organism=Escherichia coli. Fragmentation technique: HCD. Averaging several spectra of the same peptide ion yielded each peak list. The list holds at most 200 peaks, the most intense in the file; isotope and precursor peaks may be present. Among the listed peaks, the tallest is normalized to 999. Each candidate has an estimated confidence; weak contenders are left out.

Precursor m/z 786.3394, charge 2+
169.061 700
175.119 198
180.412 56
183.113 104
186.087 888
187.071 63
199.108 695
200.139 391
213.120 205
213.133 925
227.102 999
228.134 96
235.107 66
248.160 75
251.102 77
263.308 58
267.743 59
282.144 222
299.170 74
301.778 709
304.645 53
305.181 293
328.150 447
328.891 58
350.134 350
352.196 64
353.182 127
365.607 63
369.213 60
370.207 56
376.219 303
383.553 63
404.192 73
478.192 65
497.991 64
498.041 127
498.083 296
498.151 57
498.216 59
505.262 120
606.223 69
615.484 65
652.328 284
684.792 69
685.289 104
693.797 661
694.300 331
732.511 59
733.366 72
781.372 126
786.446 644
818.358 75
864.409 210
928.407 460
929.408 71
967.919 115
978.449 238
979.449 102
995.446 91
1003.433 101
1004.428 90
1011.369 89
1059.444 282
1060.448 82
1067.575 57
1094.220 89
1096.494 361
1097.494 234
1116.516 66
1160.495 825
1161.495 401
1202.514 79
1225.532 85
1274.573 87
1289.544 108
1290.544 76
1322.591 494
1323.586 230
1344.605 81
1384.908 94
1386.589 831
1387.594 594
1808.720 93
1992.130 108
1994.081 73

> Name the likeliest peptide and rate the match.
GQPETMM(+15.99)EFEAGTK (prob. 98%)

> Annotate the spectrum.
| m/z | ion |
|---|---|
| 248.160 | y2 |
| 305.181 | y3 |
| 376.219 | y4 |
| 505.262 | y5 |
| 652.328 | y6 |
| 781.372 | y7 |
| 928.407 | y8 |
| 1059.444 | y9 |
| 1160.495 | y10 |
| 1289.544 | y11 |
| 1386.589 | y12 |
| 693.797 | y12²⁺ |
| 186.087 | b2 |
| 864.409 | y8-CH4SO |
| 995.446 | y9-CH4SO |
| 1096.494 | y10-CH4SO |
| 1225.532 | y11-CH4SO |
| 1322.591 | y12-CH4SO |
| 684.792 | y12-H2O²⁺ |
| 685.289 | y12-NH3²⁺ |
| 169.061 | b2-NH3 |
| 328.150 | internal-PET |
| 606.223 | internal-PETMM(+15.99) |
| 694.300 | y12²⁺ 13C |
| 929.408 | y8 13C |
| 1060.448 | y9 13C |
| 1097.494 | y10-CH4SO 13C |
| 1161.495 | y10 13C |
| 1290.544 | y11 13C |
| 1323.586 | y12-CH4SO 13C |
| 1387.594 | y12 13C |

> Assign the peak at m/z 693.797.
m/z: 693.797 | Ion: y12²⁺ | Description: the last 12 residues (PETMMEFEAGTK), charge 2+

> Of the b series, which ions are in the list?
b2.

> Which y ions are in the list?
y2, y3, y4, y5, y6, y7, y8, y9, y10, y11 and y12.